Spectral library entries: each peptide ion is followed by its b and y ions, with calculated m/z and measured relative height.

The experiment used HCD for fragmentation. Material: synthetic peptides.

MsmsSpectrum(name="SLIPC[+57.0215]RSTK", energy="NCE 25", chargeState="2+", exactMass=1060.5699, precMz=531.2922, mz=np.array([147.113, 201.123, 314.207, 374.692, 431.234, 487.776, 651.324, 748.377, 861.461, 915.472]), intensity=np.array([0.030, 0.370, 0.130, 0.450, 0.240, 0.010, 0.020, 1.000, 0.070, 0.020]), annotation=["y1", "b2", "b3", "y6++", "y7++", "y8++", "y5", "y6", "y7", "b8"])

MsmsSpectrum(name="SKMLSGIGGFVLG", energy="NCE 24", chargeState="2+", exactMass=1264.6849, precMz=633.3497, mz=np.array([189.123, 288.192, 347.175, 435.260, 460.259, 489.758, 539.292, 547.291, 549.303, 595.834, 604.312, 662.387, 717.396, 719.409, 774.418, 806.441, 831.439, 919.525, 978.508, 1077.576]), intensity=np.array([0.740, 0.090, 0.010, 0.010, 0.090, 0.260, 0.580, 0.080, 0.100, 0.330, 0.040, 0.010, 0.270, 0.050, 0.050, 0.050, 0.070, 0.020, 0.410, 1.000]), annotation=["y2", "y3", "b3", "y4", "b4", "b10++", "b11++", "b5", "y6", "b12++", "b6", "y7", "b7", "y8", "b8", "y9", "b9", "y10", "b10", "b11"])

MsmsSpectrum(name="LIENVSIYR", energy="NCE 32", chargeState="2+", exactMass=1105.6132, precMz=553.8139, mz=np.array([175.119, 227.175, 338.182, 356.218, 451.266, 470.261, 538.298, 569.329, 637.367, 751.410, 880.452, 993.536]), intensity=np.array([0.050, 0.170, 0.060, 0.030, 0.050, 0.020, 0.330, 0.020, 0.130, 0.300, 1.000, 0.100]), annotation=["y1", "b2", "y2", "b3", "y3", "b4", "y4", "b5", "y5", "y6", "y7", "y8"])

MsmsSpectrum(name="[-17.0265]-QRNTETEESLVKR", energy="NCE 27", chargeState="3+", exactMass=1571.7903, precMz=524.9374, mz=np.array([175.119, 201.645, 242.119, 258.187, 268.140, 301.703, 303.214, 306.640, 357.164, 366.224, 382.183, 402.282, 421.686, 430.745, 481.269, 483.231, 486.207, 515.366, 529.723, 545.791, 596.314, 602.398, 612.274, 653.336, 713.321, 731.441, 842.364, 860.484, 961.531, 971.406, 1058.438, 1171.523, 1270.591]), intensity=np.array([0.210, 0.040, 0.010, 0.150, 0.060, 0.720, 0.280, 0.060, 0.160, 0.440, 0.050, 0.700, 0.070, 0.160, 0.330, 0.200, 0.090, 0.550, 0.140, 0.030, 0.040, 1.000, 0.750, 0.060, 0.460, 0.620, 0.600, 0.200, 0.110, 0.340, 0.160, 0.070, 0.030]), annotation=["y1", "y3++", "b4++", "y4++", "b2", "y5++", "y2", "b5++", "b6++", "y6++", "b3", "y3", "b7++", "y7++", "y8++", "b4", "b8++", "y4", "b9++", "y9++", "y10++", "y5", "b5", "y11++", "b6", "y6", "b7", "y7", "y8", "b8", "b9", "b10", "b11"])

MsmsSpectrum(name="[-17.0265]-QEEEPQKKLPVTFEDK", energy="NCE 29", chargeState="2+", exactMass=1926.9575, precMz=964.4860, mz=np.array([147.113, 262.140, 370.124, 391.182, 499.167, 538.251, 639.298, 645.340, 715.406, 724.278, 738.367, 779.927, 833.920, 835.420, 844.449, 891.433, 948.504, 980.468, 1076.599, 1093.552, 1204.694, 1289.674, 1390.721, 1429.805, 1537.790, 1666.832]), intensity=np.array([0.130, 0.400, 0.210, 0.200, 0.110, 0.360, 0.530, 0.030, 1.000, 0.040, 0.060, 0.080, 0.100, 0.980, 0.080, 0.580, 0.290, 0.280, 0.390, 0.540, 0.170, 0.190, 0.070, 0.110, 0.050, 0.040]), annotation=["y1", "y2", "b3", "y3", "b4", "y4", "y5", "b11++", "y12++", "b6", "y6", "y13++", "b14++", "y7", "y14++", "b15++", "y8", "b8", "y9", "b9", "y10", "b11", "b12", "y12", "b13", "b14"])

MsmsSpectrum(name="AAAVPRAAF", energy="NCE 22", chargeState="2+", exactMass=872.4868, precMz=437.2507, mz=np.array([143.081, 166.086, 214.119, 281.161, 313.187, 330.695, 366.214, 401.732, 561.314, 660.383, 708.415, 731.420, 802.457]), intensity=np.array([0.170, 0.020, 0.320, 0.050, 0.140, 0.020, 0.010, 0.010, 1.000, 0.130, 0.030, 0.370, 0.020]), annotation=["b2", "y1", "b3", "y5++", "b4", "y6++", "y7++", "y8++", "y5", "y6", "b8", "y7", "y8"])

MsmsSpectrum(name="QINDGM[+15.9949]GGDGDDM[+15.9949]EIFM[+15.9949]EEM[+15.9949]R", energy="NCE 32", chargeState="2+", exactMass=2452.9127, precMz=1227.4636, mz=np.array([175.119, 242.150, 322.154, 356.193, 451.197, 471.220, 528.241, 580.240, 675.277, 727.275, 874.343, 890.329, 961.368, 987.427, 992.357, 1116.470, 1263.505, 1378.532, 1550.581, 1665.608, 1779.651]), intensity=np.array([0.270, 0.190, 0.280, 0.140, 0.320, 0.060, 0.040, 0.470, 0.040, 0.490, 1.000, 0.040, 0.040, 0.280, 0.030, 0.130, 0.080, 0.090, 0.110, 0.050, 0.060]), annotation=["y1", "b2", "y2", "b3", "y3", "b4", "b5", "y4", "b6", "y5", "y6", "y15++", "b10", "y7", "y17++", "y8", "y9", "y10", "y12", "y13", "y15"])

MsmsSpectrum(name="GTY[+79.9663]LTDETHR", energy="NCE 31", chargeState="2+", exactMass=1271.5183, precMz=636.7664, mz=np.array([175.119, 312.178, 379.675, 402.106, 413.226, 436.217, 515.190, 542.268, 557.732, 608.256, 657.295, 731.265, 758.343, 871.427, 1114.456]), intensity=np.array([0.360, 0.140, 0.050, 0.600, 0.190, 0.050, 0.130, 0.310, 0.150, 0.130, 0.520, 0.040, 1.000, 0.650, 0.340]), annotation=["y1", "y2", "y6++", "b3", "y3", "y7++", "b4", "y4", "y8++", "y9++", "y5", "b6", "y6", "y7", "y8"])

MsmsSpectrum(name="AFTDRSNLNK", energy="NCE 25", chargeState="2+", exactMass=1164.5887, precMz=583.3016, mz=np.array([147.113, 219.113, 261.156, 320.160, 366.212, 374.240, 396.685, 423.725, 435.187, 453.227, 474.249, 488.283, 510.249, 547.783, 591.289, 678.321, 731.416, 792.363, 846.443, 905.448, 947.490, 1019.490]), intensity=np.array([0.760, 0.530, 0.820, 0.070, 0.260, 0.130, 0.040, 0.040, 0.130, 0.090, 0.380, 0.050, 0.100, 0.350, 0.120, 0.060, 0.330, 0.330, 0.090, 1.000, 0.450, 0.840]), annotation=["y1", "b2", "y2", "b3", "y6++", "y3", "b7++", "y7++", "b4", "b8++", "y8++", "y4", "b9++", "y9++", "b5", "b6", "y6", "b7", "y7", "b8", "y8", "b9"])

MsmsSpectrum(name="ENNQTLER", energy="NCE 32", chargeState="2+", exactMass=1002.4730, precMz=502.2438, mz=np.array([175.119, 244.093, 304.162, 417.246, 518.293, 646.352, 760.395]), intensity=np.array([0.710, 0.160, 0.630, 0.590, 1.000, 0.280, 0.620]), annotation=["y1", "b2", "y2", "y3", "y4", "y5", "y6"])

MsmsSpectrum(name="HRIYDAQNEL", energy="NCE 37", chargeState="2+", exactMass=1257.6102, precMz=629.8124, mz=np.array([132.102, 294.167, 343.174, 378.693, 407.251, 442.722, 499.744, 564.265, 570.315, 685.342, 756.379, 884.437, 998.480, 1127.523]), intensity=np.array([0.090, 0.240, 0.470, 0.240, 0.100, 0.260, 0.070, 0.030, 0.120, 1.000, 0.480, 0.440, 0.190, 0.040]), annotation=["y1", "b2", "b5++", "b6++", "b3", "b7++", "b8++", "b9++", "b4", "b5", "b6", "b7", "b8", "b9"])

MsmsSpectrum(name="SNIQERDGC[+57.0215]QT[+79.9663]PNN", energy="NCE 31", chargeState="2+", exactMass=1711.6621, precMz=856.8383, mz=np.array([202.082, 247.104, 315.166, 344.156, 728.369, 790.812, 843.396, 900.417, 1060.448, 1188.506]), intensity=np.array([0.660, 0.190, 0.240, 1.000, 0.180, 0.280, 0.220, 0.170, 0.280, 0.790]), annotation=["b2", "y2", "b3", "y3", "b6", "b13++", "b7", "b8", "b9", "b10"])